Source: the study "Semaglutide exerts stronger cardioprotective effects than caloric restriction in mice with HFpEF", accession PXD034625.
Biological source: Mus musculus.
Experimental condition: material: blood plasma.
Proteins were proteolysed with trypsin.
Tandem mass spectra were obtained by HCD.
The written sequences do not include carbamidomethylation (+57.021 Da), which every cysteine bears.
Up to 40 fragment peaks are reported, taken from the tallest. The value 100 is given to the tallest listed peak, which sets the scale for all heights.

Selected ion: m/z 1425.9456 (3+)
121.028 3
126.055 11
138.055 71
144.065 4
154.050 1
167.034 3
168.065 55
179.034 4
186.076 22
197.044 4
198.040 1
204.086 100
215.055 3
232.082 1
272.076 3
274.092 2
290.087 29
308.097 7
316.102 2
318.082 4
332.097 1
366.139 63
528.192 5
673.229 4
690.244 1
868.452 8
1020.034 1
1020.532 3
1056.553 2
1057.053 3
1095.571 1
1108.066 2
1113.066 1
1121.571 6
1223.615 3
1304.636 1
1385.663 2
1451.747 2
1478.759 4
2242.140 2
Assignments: no ion series assigned
Proposed peptide: not identified
Observed mass: 4274.815 Da